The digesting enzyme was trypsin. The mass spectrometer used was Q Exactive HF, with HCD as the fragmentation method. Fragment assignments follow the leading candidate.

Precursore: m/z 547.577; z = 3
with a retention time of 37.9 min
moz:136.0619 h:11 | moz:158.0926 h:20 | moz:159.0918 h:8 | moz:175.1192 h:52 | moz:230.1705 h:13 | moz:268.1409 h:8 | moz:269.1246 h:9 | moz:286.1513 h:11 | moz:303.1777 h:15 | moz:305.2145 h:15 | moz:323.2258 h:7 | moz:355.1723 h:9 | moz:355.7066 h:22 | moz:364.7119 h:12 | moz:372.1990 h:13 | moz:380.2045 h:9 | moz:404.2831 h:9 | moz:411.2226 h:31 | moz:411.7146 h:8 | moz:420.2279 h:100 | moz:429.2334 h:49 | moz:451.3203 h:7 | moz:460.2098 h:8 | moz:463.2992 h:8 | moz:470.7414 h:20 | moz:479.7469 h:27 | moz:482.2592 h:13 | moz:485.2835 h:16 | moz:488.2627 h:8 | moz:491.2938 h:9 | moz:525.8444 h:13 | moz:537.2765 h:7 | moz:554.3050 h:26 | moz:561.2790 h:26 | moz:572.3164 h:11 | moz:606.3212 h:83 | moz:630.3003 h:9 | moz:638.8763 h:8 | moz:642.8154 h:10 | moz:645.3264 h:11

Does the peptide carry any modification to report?
Yes, the following: a TMTpro tag on the N-terminus, phosphorylation on S5 and phosphorylation on S7.

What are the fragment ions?
175.1192 is y1 +R, 303.1777 is y2 +Q, 491.2938 is b1 +(+304.21)-W, 606.3212 is b2 +D, 158.0926 is y1-NH3, 286.1513 is y2-NH3, 372.1990 is y3-H3PO4, 485.2835 is y4-H3PO4, 463.2992 is a1, 159.0918 is imm. W, 305.2145 is cleaved tag

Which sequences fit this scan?
(+304.21)-WDERS(+79.97)LS(+79.97)QR
Certainty: secure

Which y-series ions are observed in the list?
y1 and y2.